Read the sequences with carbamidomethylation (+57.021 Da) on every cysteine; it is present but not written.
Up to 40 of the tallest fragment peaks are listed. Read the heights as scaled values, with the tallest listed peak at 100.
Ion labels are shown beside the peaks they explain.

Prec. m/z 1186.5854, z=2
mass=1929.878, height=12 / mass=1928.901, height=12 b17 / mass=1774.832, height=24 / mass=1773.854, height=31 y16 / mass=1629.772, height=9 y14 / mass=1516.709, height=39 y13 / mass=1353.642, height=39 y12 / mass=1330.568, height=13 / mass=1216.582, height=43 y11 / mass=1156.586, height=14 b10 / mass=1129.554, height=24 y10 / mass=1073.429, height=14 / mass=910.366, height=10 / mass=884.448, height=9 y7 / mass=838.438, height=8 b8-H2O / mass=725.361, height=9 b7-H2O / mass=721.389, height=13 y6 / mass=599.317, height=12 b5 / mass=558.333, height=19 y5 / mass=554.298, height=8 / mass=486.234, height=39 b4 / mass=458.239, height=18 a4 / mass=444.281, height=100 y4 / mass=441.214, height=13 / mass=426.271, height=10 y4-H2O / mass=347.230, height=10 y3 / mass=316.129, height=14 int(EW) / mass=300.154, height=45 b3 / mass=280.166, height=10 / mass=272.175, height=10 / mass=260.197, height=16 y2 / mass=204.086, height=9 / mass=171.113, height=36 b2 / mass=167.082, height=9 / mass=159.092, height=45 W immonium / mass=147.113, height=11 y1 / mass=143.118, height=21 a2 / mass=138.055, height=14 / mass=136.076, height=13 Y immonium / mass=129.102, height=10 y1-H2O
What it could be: {"GLEWIGSIYHSGSTYYNPSLK": "very strong"}
Mods: none; Precursor error: +3.3 ppm; Explained intensity: 82%; Bonds covered: 16 of 20; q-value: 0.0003; Protein match: Immunoglobulin heavy variable 4-38-2 (IGHV4-38-2, P0DP08); Order not fixed by the main ion series: G1-L2, G6-S7, G12-T14

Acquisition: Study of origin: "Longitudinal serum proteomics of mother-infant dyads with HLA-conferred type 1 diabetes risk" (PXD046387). The sample was prepared from Homo sapiens. Sample conditions: material: serum; clinical group: HLA-conferred type 1 diabetes risk. Enzymatic digestion was performed using trypsin. Spectra from Q Exactive HF, fragmentation method HCD.